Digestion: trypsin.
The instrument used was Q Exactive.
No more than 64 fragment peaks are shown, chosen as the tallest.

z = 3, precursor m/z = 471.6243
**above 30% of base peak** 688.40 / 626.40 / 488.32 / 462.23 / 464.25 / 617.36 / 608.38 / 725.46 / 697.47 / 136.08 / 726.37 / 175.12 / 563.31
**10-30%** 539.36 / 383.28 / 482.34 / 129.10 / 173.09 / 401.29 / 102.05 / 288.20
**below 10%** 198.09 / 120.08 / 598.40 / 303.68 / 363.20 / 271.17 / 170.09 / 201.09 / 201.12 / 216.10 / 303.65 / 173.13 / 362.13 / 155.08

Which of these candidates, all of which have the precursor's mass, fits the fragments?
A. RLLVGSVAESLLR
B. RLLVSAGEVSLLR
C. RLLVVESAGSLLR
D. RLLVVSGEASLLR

Option A. Matched b and y ions by option: 11 for A, 6 for B, 6 for C and 8 for D.

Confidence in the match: near certain
Annotation:
- 175.12: y(1)
- 288.20: y(2)
- 401.29: y(3)
- 488.32: y(4)
- 617.36: y(5)
- 688.40: y(6)
- 383.28: b(3)
- 482.34: b(4)
- 539.36: b(5)
- 626.40: b(6)
- 725.46: b(7)
- 271.17: y(2)-NH3
- 608.38: b(6)-H2O
- 598.40: a(6)
- 697.47: a(7)
- 173.09: internal-AE-CO
- 173.13: internal-SL-CO
- 201.09: internal-AE
- 201.12: internal-SL
- 102.05: immonium E